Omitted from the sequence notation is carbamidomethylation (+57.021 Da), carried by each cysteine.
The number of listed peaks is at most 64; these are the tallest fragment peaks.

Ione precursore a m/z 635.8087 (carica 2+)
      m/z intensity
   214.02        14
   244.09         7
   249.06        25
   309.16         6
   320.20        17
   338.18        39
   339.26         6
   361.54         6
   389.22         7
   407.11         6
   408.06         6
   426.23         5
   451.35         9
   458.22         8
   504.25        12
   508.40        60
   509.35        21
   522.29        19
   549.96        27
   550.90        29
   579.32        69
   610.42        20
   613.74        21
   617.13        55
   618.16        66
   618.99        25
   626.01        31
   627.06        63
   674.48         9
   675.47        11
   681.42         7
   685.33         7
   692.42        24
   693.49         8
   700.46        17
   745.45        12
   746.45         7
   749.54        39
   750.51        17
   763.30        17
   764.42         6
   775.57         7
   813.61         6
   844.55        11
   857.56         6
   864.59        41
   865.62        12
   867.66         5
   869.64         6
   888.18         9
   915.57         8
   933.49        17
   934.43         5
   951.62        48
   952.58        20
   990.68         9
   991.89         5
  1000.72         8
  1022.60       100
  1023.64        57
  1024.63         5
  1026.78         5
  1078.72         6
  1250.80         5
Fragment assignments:
1022.60  y(10)
579.32  b(6) or y(5)
627.06  precursor-H2O 2+
508.40  y(4)
1023.64  y(10) isotope
951.62  y(9)
864.59  y(8)
749.54  y(7)
338.18  y(2)
249.06  b(2)
692.42  y(6) or b(7)
509.35  y(4) isotope
952.58  y(9) isotope
522.29  b(5)
763.30  b(8)
933.49  b(10)
750.51  y(7) isotope
320.20  b(3)
865.62  y(8) isotope
504.25  b(5)-H2O
745.45  b(8)-H2O
675.47  y(6)-NH3
451.35  y(3)
674.48  y(6)-H2O or b(7)-H2O
915.57  b(10)-H2O
746.45  b(8)-H2O isotope
389.22  b(4)-H2O
764.42  b(8) isotope
407.11  b(4)
934.43  b(10) isotope
Candidate: TM(ox)ASDGLAGLYR
Confidence: 0.50
Close rivals: TM(ox)ASDGIAGLYR [0.50]
Mass alone cannot separate the I and L versions.
Measured neutral mass: 1269.603 Da

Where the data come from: Taxonomy: Populus tremula x Populus alba. The sample: strain: INRA 717-1B4; material: leaf; extract: chitin bead affinity pull-down, SDS-PAGE gel slice in-gel tryptic digest. Protein digestion was performed with trypsin. Measurements were performed with LTQ Orbitrap Velos as the instrument. Fragment tolerance: 0.5 m/z.